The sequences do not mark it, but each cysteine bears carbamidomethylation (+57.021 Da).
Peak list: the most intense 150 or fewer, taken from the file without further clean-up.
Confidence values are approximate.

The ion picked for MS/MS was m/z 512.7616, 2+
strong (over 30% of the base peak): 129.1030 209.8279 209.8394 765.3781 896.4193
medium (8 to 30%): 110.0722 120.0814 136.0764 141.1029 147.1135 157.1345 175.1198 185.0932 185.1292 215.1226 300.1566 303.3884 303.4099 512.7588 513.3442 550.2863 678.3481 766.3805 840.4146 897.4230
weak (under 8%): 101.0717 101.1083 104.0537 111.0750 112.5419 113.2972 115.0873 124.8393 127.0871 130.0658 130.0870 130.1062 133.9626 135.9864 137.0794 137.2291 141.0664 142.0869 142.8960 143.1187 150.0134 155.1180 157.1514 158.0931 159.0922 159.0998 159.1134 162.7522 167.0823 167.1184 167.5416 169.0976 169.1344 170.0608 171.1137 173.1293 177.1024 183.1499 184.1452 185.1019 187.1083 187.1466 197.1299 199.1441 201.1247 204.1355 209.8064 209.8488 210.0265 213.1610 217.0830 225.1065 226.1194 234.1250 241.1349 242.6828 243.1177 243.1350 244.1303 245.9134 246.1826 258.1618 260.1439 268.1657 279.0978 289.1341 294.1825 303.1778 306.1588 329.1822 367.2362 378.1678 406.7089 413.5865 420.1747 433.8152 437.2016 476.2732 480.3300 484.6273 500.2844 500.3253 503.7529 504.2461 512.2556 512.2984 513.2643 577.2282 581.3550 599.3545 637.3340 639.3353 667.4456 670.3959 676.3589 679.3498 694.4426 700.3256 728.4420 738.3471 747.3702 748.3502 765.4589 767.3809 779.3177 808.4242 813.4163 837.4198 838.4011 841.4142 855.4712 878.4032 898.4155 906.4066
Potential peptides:
1. KMSQLMMR, 0.99
Elemental formula: C41H77N13O11S3; Calculated monoisotopic mass: 1023.5028 Da; Precursor mass error: +5.7 ppm; Explained intensity: 35%; Backbone bonds with an ion: 7 of 7; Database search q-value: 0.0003; From protein: RE16337p (Dmel\CG9921, Q9VXH4); Protein positions: 70-77; Organism: Drosophila melanogaster; Residues the ladder does not order: none
Annotation: y1 at 175.1198 | y2 at 306.1588 | y3 at 437.2016 | y4 at 550.2863 | y5 at 678.3481 | y6 at 765.3781 | y7 at 896.4193 | b2 at 260.1439 | y1-NH3 at 158.0931 | y2-NH3 at 289.1341 | y3-NH3 at 420.1747 | y6-H2O at 747.3702 | y6-NH3 at 748.3502 | y7-H2O at 878.4032 | b2-NH3 at 243.1177 | a1 at 101.1083 | p-H2O++ at 503.7529 | p-NH3++ at 504.2461 | p++ at 512.7588 | internal SQL at 329.1822 | imm Q at 101.0717 | imm M at 104.0537 | p++ M+1 at 513.2643 | y5 M+1 at 679.3498 | y6 M+1 at 766.3805 | y6 M+2 at 767.3809 | y7 M+1 at 897.4230

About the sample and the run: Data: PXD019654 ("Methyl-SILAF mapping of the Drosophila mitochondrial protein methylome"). Sample origin: Drosophila melanogaster. Proteins were cut into peptides with trypsin. Fragmentation technique: HCD.